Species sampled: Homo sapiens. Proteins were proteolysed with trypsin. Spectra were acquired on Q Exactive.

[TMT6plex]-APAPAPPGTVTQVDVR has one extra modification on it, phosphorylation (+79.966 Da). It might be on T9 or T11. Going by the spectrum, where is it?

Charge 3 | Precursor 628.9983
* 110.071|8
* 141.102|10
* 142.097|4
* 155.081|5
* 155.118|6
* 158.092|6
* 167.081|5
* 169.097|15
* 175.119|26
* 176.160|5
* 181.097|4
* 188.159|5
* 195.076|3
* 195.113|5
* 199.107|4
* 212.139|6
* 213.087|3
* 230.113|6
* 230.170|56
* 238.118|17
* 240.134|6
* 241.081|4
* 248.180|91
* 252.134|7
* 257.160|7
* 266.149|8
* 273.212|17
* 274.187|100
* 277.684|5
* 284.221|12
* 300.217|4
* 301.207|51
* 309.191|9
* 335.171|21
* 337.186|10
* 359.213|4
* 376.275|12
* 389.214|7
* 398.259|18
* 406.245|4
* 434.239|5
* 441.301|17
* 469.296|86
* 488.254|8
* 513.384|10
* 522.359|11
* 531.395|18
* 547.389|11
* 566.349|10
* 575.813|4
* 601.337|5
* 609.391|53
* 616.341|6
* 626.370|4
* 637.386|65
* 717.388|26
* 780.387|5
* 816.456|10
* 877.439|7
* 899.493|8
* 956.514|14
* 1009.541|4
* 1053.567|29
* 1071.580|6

T9 accounts for y6 at 717.388 and y7 at 816.456, which T11 cannot do. T9 is the modified position, so the peptide reads [TMT6plex]-APAPAPPGT[Phospho]VTQVDVR.

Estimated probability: 0.99
Peak labels: 175.12 is y1 | 274.19 is y2 | 389.21 is y3 | 195.11 is y3^2 | 616.34 is y5 | 717.39 is y6 | 816.46 is y7 | 301.21 is b1 | 398.26 is b2 | 469.30 is b3 | 566.35 is b4 | 637.39 is b5 | 158.09 is y1-17 | 257.16 is y2-17 | 899.49 is y8-98 | 956.51 is y9-98 | 1053.57 is y10-98 | 575.81 is y11-98^2 | 273.21 is a1 | 441.30 is a3 | 609.39 is a5 | 141.10 is PA-28 internal | 155.08 is PG internal | 169.10 is PA internal | 230.11 is TQ internal | 240.13 is APA internal | 252.13 is PPG internal | 266.15 is PAP internal | 337.19 is PAPA internal | 434.24 is PAPAP internal | 230.17 is whole tag